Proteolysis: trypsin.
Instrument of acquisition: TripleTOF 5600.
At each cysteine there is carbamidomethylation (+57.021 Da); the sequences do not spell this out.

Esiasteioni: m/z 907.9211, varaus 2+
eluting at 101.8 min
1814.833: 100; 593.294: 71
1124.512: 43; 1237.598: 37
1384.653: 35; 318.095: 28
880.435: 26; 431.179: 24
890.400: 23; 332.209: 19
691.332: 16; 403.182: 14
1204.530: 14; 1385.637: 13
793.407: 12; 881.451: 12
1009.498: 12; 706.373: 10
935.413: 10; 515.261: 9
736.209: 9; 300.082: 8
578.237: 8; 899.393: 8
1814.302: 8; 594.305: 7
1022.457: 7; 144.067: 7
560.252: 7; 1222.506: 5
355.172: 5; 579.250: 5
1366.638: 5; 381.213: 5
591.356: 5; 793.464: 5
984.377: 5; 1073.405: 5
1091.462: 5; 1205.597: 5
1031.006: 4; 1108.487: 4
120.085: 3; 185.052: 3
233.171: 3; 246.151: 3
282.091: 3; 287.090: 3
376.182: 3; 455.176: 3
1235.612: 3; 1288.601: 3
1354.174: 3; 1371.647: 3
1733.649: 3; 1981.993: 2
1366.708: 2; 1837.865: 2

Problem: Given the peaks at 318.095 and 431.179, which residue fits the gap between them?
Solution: Taking the difference yields 113.084, in agreement with leucine or isoleucine (L/I), residue mass 113.084.

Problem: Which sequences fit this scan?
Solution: DSDIFLDESSLPDSFK (confidence 0.99)

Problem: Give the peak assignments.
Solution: 1814.833 is prec | 593.294 is y5 | 1124.512 is y10 | 1237.598 is y11 | 1384.653 is y12 | 318.095 is b3 | 880.435 is y8 | 431.179 is b4 | 691.332 is b6 | 403.182 is a4 | 1204.530 is b11-H2O | 793.407 is y7 | 1009.498 is y9 | 706.373 is y6 | 935.413 is b8 | 300.082 is b3-H2O | 578.237 is b5 | 899.393 is prec-NH3^2+ | 1366.638 is y12-H2O | 381.213 is y3 | 1091.462 is b10-H2O | 185.052 is b2-H2O

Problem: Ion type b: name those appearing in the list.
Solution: b3, b4, b5, b6 and b8.